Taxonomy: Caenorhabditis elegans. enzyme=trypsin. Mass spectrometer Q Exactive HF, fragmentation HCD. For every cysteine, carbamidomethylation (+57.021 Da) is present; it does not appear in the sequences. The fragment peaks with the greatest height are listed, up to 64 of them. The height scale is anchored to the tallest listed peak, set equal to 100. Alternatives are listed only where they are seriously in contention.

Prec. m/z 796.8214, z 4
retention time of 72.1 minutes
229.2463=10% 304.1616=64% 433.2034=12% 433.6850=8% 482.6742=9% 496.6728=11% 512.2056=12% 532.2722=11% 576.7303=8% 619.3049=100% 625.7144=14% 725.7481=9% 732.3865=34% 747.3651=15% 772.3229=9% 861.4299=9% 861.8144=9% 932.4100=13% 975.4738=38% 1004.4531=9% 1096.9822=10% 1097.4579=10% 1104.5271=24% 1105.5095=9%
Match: KADES(+79.97)EDHEEAEEEEDKENEISVEER
Assignment confidence: almost certain
Next best: none found
Modifications: phosphorylation on S5 | Precursor error: +1.3 ppm | Measured neutral mass: 3183.256 Da
Assignments:
mz,ion
304.1616,y2+
433.2034,y3+
532.2722,y4+
619.3049,y5+
732.3865,y6+
861.4299,y7+
975.4738,y8+
1104.5271,y9+
932.4100,y15++
496.6728,b8++
625.7144,b10++
725.7481,b12++
512.2056,b9-H3PO4++
576.7303,b10-H3PO4++
772.3229,precursor-H3PO4++++